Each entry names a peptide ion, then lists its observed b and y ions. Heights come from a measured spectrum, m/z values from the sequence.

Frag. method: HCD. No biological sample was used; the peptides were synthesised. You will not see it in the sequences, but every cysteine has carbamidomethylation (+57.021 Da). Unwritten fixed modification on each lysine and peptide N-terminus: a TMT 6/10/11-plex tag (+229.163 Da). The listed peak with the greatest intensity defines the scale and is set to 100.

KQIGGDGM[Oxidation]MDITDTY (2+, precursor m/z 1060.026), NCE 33
182.08 6 y1
283.13 11 y2
398.16 1 y3
499.20 2 y4
557.83 10 b7(2+)
587.43 10 b1
631.35 15 b8(2+)
696.87 6 b9(2+)
715.49 8 b2
754.39 100 b10(2+)
810.93 27 b11(2+)
828.57 12 b3
861.45 11 b12(2+)
885.59 6 b4
918.97 35 b13(2+)
942.61 4 b5
969.49 8 b14(2+)
1057.64 22 b6
1114.66 4 b7
1261.70 2 b8
1507.76 2 b10

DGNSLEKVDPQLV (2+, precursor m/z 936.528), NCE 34
231.17 1 y2
345.20 7 b1
402.22 1 b2
456.28 4 y4
516.26 3 b3
601.84 8 b7(2+)
603.29 3 b4
651.38 6 b8(2+)
708.89 100 b9(2+)
716.38 2 b5
757.42 2 b10(2+)
821.45 8 b11(2+)
845.42 4 b6
877.99 3 b12(2+)
1416.77 3 b9

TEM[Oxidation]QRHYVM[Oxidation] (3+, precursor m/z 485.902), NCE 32
166.05 78 y1
265.12 15 y2
331.22 3 b1
446.23 21 b5(2+)
460.26 15 b2
514.76 95 b6(2+)
596.29 100 b7(2+)
645.83 35 b8(2+)
735.35 5 b4
891.46 7 b5

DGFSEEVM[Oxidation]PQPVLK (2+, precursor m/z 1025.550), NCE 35
345.20 27 b1
376.28 65 y1
402.22 8 b2
489.36 43 y2
549.29 19 b3
588.43 3 y3
636.32 12 b4
685.48 100 y4
765.36 25 b5
813.54 3 y5
894.40 59 b6
910.59 71 y6
1057.63 8 y7
1140.51 29 b8
1156.70 3 y8
1285.74 3 y9
1365.62 10 b10
1561.74 2 b12
1674.82 2 b13

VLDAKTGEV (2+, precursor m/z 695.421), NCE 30
329.24 55 b1
442.32 23 b2
493.33 25 b5(2+)
543.85 19 b6(2+)
557.35 100 b3
572.36 16 b7(2+)
628.39 8 b4
636.88 88 b8(2+)
762.46 9 y5
833.49 75 y6
948.52 21 y7
1061.60 39 y8

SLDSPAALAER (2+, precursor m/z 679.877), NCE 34
175.12 55 y1
304.16 3 y2
317.20 22 b1
375.20 4 y3
430.29 13 b2
488.28 3 y4
545.31 100 b3
559.32 3 y5
630.36 2 y6
632.35 16 b4
727.41 16 y7
729.40 1 b5
800.44 13 b6
814.44 87 y8
871.47 32 b7
929.47 11 y9
984.56 12 b8
1042.55 9 y10
1055.59 8 b9
1184.64 13 b10